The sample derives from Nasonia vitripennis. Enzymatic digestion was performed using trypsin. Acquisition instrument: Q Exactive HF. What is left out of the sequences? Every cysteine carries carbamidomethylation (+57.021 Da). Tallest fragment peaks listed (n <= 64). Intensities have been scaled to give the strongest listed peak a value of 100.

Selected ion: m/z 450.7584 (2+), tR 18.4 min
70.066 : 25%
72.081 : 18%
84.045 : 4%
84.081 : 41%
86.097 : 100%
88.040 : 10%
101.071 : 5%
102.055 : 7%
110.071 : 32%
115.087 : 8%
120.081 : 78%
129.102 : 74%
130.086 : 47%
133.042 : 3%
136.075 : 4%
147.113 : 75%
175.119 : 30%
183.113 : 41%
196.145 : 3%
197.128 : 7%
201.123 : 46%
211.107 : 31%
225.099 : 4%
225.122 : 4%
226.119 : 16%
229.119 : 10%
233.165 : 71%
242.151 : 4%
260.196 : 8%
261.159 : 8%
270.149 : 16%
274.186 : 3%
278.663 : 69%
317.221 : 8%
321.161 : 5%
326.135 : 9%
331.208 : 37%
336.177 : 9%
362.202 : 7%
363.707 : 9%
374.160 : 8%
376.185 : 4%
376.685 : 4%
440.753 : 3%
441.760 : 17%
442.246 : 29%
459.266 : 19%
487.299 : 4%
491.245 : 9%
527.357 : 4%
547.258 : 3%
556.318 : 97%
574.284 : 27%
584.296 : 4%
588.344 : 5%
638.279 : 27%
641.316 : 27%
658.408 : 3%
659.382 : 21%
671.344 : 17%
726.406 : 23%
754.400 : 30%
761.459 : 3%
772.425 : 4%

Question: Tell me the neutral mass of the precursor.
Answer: 899.502 Da. Working: subtract the proton mass 1.00728 from the m/z, then multiply by 2.

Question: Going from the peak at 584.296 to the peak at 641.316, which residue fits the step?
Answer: The match is glycine (G): gap 57.020, residue mass 57.021.

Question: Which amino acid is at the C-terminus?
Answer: Lysine, i.e. K.

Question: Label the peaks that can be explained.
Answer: 147.113 (y(1)), 260.196 (y(2)), 317.221 (y(3)), 527.357 (y(5)), 374.160 (b(3)), 584.296 (b(5)), 641.316 (b(6)), 321.161 (b(6)^2), 754.400 (b(7)), 129.102 (y(1)-18), 130.086 (y(1)-17), 133.042 (a(1)), 726.406 (a(7)), 442.246 (prec-17^2), 70.066 (imm(P)), 84.081 (imm(K-17)), 86.097 (imm(L/I))

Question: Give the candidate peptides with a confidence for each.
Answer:
1) CGRPLGLK, fairly high
Probably mixed in: EVDPQGVR (2+), giving 175.119 (y(1)), 229.119 (b(2)), 274.186 (y(2)), 331.208 (y(3)), 459.266 (y(4)), 556.318 (y(5)), 671.344 (y(6))